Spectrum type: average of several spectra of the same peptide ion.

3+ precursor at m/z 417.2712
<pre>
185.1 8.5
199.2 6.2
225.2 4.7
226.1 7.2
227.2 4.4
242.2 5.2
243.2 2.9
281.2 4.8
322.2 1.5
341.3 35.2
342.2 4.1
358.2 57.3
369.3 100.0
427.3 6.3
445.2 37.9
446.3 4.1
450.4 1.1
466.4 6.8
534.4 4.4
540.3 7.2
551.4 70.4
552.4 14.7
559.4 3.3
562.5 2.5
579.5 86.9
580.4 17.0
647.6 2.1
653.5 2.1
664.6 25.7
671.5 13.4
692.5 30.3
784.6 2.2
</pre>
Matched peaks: 358.2 = y3, 445.2 = y4, 671.5 = y6, 784.6 = y7, 369.3 = b3, 185.1 = b3(2+), 466.4 = b4, 579.5 = b5, 692.5 = b6, 427.3 = y4-H2O, 540.3 = y5-H2O, 653.5 = y6-H2O, 562.5 = b5-NH3, 242.2 = a2, 341.3 = a3, 664.6 = a6, 446.3 = y4+i, 580.4 = b5+i
Best match: RLVPLLLSPNK (confidence 99%)
Elemental formula: C58H104N16O14
Theoretical neutral mass: 1248.7918 Da

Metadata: The biological source of the sample is Zea mays. Precursor fragmentation: HCD. The fragment scans are low resolution (about ±0.5 m/z).